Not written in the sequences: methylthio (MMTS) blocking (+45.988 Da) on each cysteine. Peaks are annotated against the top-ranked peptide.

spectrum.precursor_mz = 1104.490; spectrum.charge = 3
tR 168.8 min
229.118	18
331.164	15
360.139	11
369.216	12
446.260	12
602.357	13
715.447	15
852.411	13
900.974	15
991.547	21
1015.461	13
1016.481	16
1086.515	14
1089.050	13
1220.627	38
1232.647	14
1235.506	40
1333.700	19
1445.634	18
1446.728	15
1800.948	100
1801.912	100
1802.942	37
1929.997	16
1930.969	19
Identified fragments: 229.118 (b2), 360.139 (int(PIC)), 852.411 (y7), 1015.461 (y8), 1016.481 (b9), 1086.515 (y9), 1235.506 (y10), 1445.634 (y12)
Sequence: LDEDGLPYIGTYVEEGDPICAYFDDTLNK, probability 0.90
Modified residues: only the fixed ones
Chemical formula: C147H215N31O52S2
Monoisotopic mass: 3310.4574 Da
Matched intensity: 23%
Backbone bonds with an ion: 7 of 28
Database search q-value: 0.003
Source protein: DNA-directed RNA polymerase I subunit RPA135 (RPA135, P22138)
Residues whose order the peaks leave open: L1-D2, E3-I9, G10-D17, P18-I19, F23-K29

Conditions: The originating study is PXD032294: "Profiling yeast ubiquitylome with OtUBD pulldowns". Sample organism: Saccharomyces cerevisiae. Sample conditions: material: whole cell lysate, affinity pulldown eluate; medium: YPD; time: mid-exponential phase. Proteins were cut into peptides with trypsin. These spectra were measured on Q Exactive.